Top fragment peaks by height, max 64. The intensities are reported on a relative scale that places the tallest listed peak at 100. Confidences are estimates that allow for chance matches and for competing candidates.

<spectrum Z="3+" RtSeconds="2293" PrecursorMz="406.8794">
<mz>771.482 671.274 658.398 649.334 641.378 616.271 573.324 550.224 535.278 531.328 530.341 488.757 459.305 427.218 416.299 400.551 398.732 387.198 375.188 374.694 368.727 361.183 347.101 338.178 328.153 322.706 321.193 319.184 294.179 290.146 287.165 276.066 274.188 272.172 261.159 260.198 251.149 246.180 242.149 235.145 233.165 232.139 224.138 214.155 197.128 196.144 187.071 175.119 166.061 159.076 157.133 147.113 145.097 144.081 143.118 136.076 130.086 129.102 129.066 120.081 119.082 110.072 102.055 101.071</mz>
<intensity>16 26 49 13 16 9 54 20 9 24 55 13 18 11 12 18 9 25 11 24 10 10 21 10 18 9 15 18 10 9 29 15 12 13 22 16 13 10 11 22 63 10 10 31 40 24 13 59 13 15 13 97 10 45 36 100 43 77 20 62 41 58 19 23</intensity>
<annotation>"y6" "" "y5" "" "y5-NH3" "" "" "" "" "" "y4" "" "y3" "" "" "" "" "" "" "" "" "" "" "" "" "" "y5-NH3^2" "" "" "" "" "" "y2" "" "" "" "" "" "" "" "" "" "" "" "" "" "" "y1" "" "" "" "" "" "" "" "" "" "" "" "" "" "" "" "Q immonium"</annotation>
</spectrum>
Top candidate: TC(+57.02)DALQAK(+57.02)VR - fairly confident, 90%
Modified residues: carbamidomethylation on C2 and carbamidomethylation on K8 | Elemental formula: C49H87N17O17S | Calculated mass: 1217.6187 Da | Error: -1.9 ppm | Share of listed intensity explained: 16% | Bond coverage: 6 of 9 | Source protein: NAD(P) transhydrogenase, mitochondrial (Nnt, Q61941) | Protein positions: 1072-1081 | Neutral mass: 1217.616 Da | Order not fixed by the main ion series: T1-A4

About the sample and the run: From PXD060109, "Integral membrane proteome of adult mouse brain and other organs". This sample is of Mus musculus origin. Experimental condition: genotype: wild type; material: heart; extract: integral membrane fraction (carbonate-extracted); time: adult. Proteolysis: trypsin.